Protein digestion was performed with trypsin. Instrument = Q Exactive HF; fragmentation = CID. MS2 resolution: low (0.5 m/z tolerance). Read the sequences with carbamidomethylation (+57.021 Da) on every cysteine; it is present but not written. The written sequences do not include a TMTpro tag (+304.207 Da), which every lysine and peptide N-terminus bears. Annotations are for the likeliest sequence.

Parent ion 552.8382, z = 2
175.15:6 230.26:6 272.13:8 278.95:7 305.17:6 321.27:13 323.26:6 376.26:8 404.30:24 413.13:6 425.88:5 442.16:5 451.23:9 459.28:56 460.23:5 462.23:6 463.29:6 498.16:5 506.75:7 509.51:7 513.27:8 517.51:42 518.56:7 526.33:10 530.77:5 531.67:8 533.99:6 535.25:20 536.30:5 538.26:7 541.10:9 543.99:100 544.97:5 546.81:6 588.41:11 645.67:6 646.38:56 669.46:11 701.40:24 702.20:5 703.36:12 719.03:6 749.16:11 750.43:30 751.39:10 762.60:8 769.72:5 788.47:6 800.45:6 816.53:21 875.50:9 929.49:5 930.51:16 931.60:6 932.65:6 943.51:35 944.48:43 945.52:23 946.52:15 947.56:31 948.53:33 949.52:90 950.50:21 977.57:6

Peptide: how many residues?
7 amino acid residues.

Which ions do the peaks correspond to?
175.15 (y1+) | 459.28 (y4+) | 230.26 (y4++) | 588.41 (y5+) | 701.40 (y6+) | 404.30 (b1+) | 517.51 (b2+) | 646.38 (b3+) | 703.36 (b4+) | 816.53 (b5+) | 930.51 (b6+) | 272.13 (y2-NH3+) | 442.16 (y4-NH3+) | 376.26 (a1+) | 543.99 (p-H2O++) | 460.23 (y4+ iso1) | 518.56 (b2+ iso1) | 931.60 (b6+ iso1)

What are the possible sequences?
VIEGINR [98%]

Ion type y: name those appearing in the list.
y1, y4, y5 and y6.

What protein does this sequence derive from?
Suprabasin (SBSN, Q6UWP8), residues 32 to 38.